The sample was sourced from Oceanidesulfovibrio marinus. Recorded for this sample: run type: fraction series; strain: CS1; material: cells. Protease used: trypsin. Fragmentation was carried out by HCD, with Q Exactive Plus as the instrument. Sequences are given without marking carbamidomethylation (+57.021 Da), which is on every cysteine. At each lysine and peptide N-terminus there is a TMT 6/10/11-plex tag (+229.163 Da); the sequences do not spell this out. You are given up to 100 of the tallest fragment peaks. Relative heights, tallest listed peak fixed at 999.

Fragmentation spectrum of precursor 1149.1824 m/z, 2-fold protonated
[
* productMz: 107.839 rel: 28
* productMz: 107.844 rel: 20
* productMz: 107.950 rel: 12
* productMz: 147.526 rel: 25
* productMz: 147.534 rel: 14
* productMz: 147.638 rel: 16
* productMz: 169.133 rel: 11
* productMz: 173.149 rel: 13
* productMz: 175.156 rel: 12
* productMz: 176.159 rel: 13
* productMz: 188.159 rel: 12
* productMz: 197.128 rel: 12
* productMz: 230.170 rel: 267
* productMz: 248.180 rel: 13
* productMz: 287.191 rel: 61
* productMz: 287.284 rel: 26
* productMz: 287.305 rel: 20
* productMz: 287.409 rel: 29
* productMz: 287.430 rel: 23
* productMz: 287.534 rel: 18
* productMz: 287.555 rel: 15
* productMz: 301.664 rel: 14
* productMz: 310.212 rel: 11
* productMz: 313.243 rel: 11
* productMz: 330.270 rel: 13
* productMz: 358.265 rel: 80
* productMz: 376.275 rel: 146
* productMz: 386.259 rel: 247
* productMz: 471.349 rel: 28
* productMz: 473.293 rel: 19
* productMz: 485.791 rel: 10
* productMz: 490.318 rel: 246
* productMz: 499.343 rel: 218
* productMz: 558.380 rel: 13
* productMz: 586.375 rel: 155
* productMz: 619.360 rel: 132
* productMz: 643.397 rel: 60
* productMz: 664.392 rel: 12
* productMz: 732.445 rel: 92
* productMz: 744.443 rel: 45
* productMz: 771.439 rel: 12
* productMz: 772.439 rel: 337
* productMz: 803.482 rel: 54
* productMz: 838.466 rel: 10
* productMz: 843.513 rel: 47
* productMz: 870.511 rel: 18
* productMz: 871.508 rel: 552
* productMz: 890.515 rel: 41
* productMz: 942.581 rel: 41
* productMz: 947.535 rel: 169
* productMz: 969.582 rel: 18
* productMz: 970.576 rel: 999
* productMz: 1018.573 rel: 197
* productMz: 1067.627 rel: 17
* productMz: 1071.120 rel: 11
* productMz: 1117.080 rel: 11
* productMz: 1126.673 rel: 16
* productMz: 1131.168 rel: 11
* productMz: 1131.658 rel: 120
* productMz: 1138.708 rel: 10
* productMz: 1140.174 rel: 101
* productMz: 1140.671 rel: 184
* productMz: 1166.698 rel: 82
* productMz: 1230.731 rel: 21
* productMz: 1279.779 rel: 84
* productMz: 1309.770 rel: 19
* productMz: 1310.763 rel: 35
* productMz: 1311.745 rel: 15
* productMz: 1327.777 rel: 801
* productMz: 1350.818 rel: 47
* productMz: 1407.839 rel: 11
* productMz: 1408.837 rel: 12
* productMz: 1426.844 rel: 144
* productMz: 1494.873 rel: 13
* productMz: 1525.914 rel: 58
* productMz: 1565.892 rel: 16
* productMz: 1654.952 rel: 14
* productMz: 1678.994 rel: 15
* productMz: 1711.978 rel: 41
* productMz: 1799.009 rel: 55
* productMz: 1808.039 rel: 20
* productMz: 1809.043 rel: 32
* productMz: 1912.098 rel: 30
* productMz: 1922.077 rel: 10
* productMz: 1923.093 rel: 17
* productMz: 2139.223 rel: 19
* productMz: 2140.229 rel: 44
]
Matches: {"GVLSGEVVPVIAGSALENK": "high"}
Modified residues: only the fixed ones; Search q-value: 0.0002; Taxon: Oceanidesulfovibrio marinus
Annotated peaks:
y1+ +K 376.28
y2+ +N 490.32
y3+ +E 619.36
y4+ +L 732.45
y5+ +A 803.48
y6+ +S 890.52
y7+ +G 947.54
y8+ +A 1018.57
y9+ +I 1131.66
y10+ +V 1230.73
y11+ +P 1327.78
y11++ 664.39
y12+ +V 1426.84
y13+ +V 1525.91
y14+ +E 1654.95
y15+ +G 1711.98
y16+ +S 1799.01
y17+ +L 1912.10
b1+ +G 287.19
b2+ +V 386.26
b3+ +L 499.34
b4+ +S 586.38
b5+ +G 643.40
b6+ +E 772.44
b7+ +V 871.51
b8+ +V 970.58
b9+ +P 1067.63
b10+ +V 1166.70
b11+ +I 1279.78
b12+ +A 1350.82
b13+ +G 1407.84
b14+ +S 1494.87
b16+ +AL 1678.99
b17+ +E 1808.04
b18+ +N 1922.08
y2-NH3+ 473.29
y11-H2O+ 1309.77
y12-H2O+ 1408.84
a2+ 358.27
a3+ 471.35
a4+ 558.38
a6+ 744.44
a7+ 843.51
a8+ 942.58
a10+ 1138.71
p-H2O++ 1140.17
p-NH3++ 1140.67
internal-VP-CO 169.13
internal-VP 197.13
internal-PVI 310.21
whole tag 230.17
b17+ 13C 1809.04
b18+ 13C 1923.09